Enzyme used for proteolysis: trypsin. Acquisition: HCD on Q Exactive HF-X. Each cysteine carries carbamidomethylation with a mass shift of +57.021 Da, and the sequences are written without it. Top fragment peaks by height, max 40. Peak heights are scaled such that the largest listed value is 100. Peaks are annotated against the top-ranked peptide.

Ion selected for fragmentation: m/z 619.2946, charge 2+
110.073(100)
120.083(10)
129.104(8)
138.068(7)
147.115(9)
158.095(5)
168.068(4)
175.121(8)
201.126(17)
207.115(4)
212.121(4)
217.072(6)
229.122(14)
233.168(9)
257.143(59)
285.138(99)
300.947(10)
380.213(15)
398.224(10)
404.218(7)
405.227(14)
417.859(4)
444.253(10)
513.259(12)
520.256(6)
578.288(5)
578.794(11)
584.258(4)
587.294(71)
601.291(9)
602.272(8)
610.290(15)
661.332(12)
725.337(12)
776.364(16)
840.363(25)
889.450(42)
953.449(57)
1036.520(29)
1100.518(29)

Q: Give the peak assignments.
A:
- H immonium, 110.07
- F immonium, 120.08
- y1-NH3, 158.10
- y1, 175.12
- internal ID-CO, 201.13
- internal ID, 229.12
- a2, 257.14
- b2, 285.14
- b3-H2O, 380.21
- b3, 398.22
- precursor-CH4SO 2+, 587.29
- precursor-H2O 2+, 610.29
- y6-CH4SO, 661.33
- y6, 725.34
- y7-CH4SO, 776.36
- y7, 840.36
- y8-CH4SO, 889.45
- y8, 953.45
- y9-CH4SO, 1036.52
- y9, 1100.52

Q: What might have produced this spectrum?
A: HFIDQM[+15.9949]TSSR
Match confidence: confident, 99%

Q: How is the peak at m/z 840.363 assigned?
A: That's y7 at m/z 840.363, in other words the last 7 residues (DQMTSSR), charge 1+.

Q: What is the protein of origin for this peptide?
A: Oligopeptidase F (pepF, A0AAW9K0X3, Carnobacterium maltaromaticum), residues 141 to 150.

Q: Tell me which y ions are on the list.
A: y1, y6, y7, y8 and y9.